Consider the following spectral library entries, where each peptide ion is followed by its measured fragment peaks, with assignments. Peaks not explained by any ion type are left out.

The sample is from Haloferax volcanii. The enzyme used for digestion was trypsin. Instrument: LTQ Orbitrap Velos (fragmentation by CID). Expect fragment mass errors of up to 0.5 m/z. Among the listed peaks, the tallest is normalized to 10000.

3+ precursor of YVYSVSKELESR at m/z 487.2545
235.11 = 1036 "a2+"
263.13 = 358 "b2+"
517.99 = 698 "y9++"
599.57 = 10000 "y10++"
649.12 = 828 "y11++"
How sure: firm

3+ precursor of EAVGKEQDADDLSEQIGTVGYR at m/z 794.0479
282.29 = 1005 "b3-H2O+"
395.28 = 2107 "y3+"
494.34 = 2194 "y4+"
595.50 = 2185 "y5+"
636.74 = 1710 "b12++"
652.45 = 10000 "y6+"
653.48 = 2769 "y6+ 13C"
765.58 = 3484 "y7+"
766.73 = 988 "y7+ 13C"
808.57 = 3342 "b15++"
865.23 = 3752 "b16++"
893.64 = 1862 "y8+ or b17++"
993.76 = 2393 "b19++"
1022.56 = 2367 "y9+"
1023.53 = 1093 "y9+ 13C"
1041.06 = 1371 "y19++"
1090.66 = 795 "y20++"
1109.83 = 1315 "y10+"
How sure: firm

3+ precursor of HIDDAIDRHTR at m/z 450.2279
175.15 = 433 "y1+"
251.28 = 994 "b2+"
285.43 = 3611 "y4++"
348.22 = 865 "b3-H2O+"
469.06 = 1204 "b8++"
492.23 = 1940 "y8++"
550.11 = 10000 "y9++"
606.68 = 6226 "y10++"
How sure: firm

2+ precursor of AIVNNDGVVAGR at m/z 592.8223
185.22 = 618 "b2+"
232.18 = 2061 "y2+"
303.24 = 3235 "y3+"
398.20 = 1106 "b4+"
402.35 = 8188 "y4+"
403.38 = 1625 "y4+ 13C"
495.37 = 707 "b5-NH3+"
500.98 = 9004 "y10++"
512.41 = 574 "b5+"
557.46 = 1360 "y11++"
558.40 = 10000 "y6+"
559.38 = 2233 "y6+ 13C"
673.43 = 3950 "y7+"
766.48 = 1979 "b8-NH3+"
783.56 = 2198 "b8+"
787.50 = 2996 "y8+"
788.53 = 1240 "y8+ 13C"
882.67 = 1548 "b9+"
883.62 = 970 "b9+ 13C"
901.54 = 6030 "y9+"
902.66 = 3396 "y9+ 13C"
936.66 = 1290 "b10-NH3+"
953.47 = 1052 "b10+"
1000.75 = 5352 "y10+"
1001.69 = 3257 "y10+ 13C"
How sure: firm